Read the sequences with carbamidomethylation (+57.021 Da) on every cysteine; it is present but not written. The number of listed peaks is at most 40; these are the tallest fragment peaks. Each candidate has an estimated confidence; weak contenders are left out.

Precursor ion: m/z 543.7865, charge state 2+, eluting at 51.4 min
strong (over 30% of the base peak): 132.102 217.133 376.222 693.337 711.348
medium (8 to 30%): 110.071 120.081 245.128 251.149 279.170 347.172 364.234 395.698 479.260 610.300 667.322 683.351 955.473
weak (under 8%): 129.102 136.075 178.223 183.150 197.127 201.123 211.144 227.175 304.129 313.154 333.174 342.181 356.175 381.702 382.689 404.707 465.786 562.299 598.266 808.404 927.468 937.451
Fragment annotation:
y1 132.102
y2 279.170
y3 376.222
b2 251.149
b3 364.234
b4 479.260
b5 610.300
b6 711.348
b6(2+) 356.175
b7 808.404
b7(2+) 404.707
b8 955.473
b6-18 693.337
b6-18(2+) 347.172
b7-18(2+) 395.698
b8-18 937.451
a6 683.351
a8 927.468
internal-PF-28 217.133
internal-PF 245.128
Imm-H 110.071
Imm-F 120.081
Candidate: LHIDMTPFL (0.99)
Mods: none; Molecular formula: C51H79N11O13S; Monoisotopic mass: 1085.5580 Da; Mass error: +0.5 ppm; Precursor neutral mass: 1085.558 Da; Specificity: one end was not made by the enzyme

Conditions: Experimental condition: run type: standard; material: synthetic tryptic peptide pool. These are HCD spectra acquired on Orbitrap Fusion ETD. The peptides are synthetic standards.